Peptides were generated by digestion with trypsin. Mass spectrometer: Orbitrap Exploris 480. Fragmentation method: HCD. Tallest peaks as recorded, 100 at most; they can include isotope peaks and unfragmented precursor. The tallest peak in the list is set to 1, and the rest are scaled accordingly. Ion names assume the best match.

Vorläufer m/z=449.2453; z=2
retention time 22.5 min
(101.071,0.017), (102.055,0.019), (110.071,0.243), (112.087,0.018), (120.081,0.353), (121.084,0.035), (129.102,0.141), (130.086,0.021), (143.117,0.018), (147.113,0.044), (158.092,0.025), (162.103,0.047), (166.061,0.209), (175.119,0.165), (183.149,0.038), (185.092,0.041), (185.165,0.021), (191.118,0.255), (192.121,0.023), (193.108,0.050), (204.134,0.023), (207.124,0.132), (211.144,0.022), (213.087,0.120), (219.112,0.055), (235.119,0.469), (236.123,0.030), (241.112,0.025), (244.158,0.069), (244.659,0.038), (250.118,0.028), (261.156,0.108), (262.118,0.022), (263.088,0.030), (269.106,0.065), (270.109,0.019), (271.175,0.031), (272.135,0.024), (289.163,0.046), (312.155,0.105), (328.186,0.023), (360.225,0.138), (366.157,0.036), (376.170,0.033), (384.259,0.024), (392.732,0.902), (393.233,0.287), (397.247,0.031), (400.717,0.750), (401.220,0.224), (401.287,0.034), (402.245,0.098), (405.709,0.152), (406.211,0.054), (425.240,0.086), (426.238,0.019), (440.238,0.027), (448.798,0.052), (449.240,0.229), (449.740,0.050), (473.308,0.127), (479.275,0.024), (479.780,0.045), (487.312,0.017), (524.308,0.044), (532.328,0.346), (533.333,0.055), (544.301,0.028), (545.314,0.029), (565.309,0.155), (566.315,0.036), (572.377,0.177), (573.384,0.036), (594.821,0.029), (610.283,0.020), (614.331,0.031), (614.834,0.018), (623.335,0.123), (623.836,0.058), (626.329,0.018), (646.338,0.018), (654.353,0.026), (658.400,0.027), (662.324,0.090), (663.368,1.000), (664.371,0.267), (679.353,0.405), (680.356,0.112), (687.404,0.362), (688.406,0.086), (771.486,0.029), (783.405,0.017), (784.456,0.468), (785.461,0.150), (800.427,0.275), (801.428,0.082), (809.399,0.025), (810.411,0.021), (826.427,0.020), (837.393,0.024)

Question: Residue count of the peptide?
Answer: 7 amino acid residues.

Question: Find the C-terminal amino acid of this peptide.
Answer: Arginine, symbol R.

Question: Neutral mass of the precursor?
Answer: Computed: 896.476 Da. Method: (m/z − 1.00728) × 2.

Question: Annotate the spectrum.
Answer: imm(H) (110.071), imm(R-NH3) (112.087), y(1)-NH3+ (158.092), y(1)+ (175.119), a(2)+ (207.124), b(2)+ (235.119), b(2)+ isotope (236.123), y(2)-NH3+ (271.175), b(3)+ (366.157), internal MML (376.170), y(3)-NH3+ (384.259), y(6)++ (400.717), y(6)++ isotope (401.220), y(3)+ (401.287), p-H2O++ (440.238), p++ (449.240), p++ isotope (449.740), y(4)+ (532.328), y(4)+ isotope (533.333), b(5)+ (610.283), y(5)-NH3+ (646.338), y(5)+ (663.368), y(5)+ isotope (664.371), y(6)-NH3+ (783.405), y(6)+ (800.427), y(6)+ isotope (801.428)

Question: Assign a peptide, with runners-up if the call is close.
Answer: PHMMLLR
ID confidence: 99%
Runners-up: n/a

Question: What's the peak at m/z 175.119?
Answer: Peak at m/z 175.119, assigned y(1)+: the last residue (R), charge 1+.

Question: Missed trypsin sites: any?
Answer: No missed sites.

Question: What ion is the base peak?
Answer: The identity of the m/z 663.368 peak is y(5)+: the last 5 residues (MMLLR), charge 1+.

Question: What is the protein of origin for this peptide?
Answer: Methylmalonyl-CoA carboxytransferase (Amuc_2034, B2UP73), residues 77 to 83.